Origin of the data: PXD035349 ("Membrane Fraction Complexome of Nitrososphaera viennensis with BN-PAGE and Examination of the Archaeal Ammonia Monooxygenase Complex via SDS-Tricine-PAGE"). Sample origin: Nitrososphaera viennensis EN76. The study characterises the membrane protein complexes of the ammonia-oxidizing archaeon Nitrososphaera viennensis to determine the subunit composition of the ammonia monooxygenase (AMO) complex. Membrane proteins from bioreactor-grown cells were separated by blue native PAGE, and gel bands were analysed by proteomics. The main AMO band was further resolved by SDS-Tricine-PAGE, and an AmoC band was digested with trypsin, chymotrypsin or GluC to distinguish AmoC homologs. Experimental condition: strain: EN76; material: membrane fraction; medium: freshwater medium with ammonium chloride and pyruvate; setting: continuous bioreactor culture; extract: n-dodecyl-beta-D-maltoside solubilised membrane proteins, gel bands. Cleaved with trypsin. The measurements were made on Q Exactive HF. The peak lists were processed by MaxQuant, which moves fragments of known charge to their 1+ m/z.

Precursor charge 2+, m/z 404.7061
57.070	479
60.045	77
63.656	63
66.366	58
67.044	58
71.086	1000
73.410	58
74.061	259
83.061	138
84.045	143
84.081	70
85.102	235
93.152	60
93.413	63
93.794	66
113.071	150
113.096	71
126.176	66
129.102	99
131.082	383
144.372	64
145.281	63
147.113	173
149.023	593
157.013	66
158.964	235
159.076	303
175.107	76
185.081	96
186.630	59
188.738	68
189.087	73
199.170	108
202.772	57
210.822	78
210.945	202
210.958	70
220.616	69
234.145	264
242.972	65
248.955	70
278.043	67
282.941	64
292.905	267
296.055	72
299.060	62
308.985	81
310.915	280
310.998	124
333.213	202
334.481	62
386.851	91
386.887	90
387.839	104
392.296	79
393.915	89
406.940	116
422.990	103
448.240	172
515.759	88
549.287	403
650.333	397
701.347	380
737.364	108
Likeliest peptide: ASTTDVSK
Probability: 99%
Modifications: none | Molecular formula: C32H57N9O15 | Share of listed intensity explained: 29% | Organism: Nitrososphaera viennensis | Neutral mass: 807.398 Da | Stretches of unproven order: none
Explained peaks: y1 at 147.113 | y2 at 234.145 | y3 at 333.213 | y4 at 448.240 | y5 at 549.287 | y6 at 650.333 | y7 at 737.364 | b2 at 159.076 | y1-18 at 129.102 | a2 at 131.082 | S immonium at 60.045 | T immonium at 74.061 | K-17 immonium at 84.081